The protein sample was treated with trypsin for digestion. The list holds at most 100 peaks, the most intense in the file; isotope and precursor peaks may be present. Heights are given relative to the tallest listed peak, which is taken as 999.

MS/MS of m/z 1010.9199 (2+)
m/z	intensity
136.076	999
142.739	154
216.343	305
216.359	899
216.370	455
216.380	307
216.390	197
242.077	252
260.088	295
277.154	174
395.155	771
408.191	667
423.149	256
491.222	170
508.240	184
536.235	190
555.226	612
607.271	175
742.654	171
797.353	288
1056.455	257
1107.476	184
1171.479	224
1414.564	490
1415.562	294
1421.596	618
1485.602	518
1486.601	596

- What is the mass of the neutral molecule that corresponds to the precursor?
  Neutral mass = 2 × (m/z − 1.00728) = 2019.825 Da.

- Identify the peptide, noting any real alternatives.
  GSDYLADQDC(cam)VELM(ox)C(cam)TK
Reliability: 99%

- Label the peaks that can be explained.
  136.076 immonium Y, 242.077 b3-H2O, 260.088 b3, 277.154 internal YL, 395.155 a4, 408.191 y3, 423.149 b4, 508.240 a5, 536.235 b5, 555.226 y4, 607.271 b6, 797.353 y6, 1056.455 y8, 1107.476 y9-CH4SO, 1171.479 y9, 1414.564 y11, 1415.562 y11 isotope, 1421.596 y12-CH4SO, 1485.602 y12, 1486.601 y12 isotope

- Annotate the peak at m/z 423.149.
  The annotation at m/z 423.149 is b4, which stands for the first 4 residues (GSDY), charge 1+.

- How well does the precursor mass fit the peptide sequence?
  Calculation gives m/z 1010.9185, hence an error of +1.4 ppm.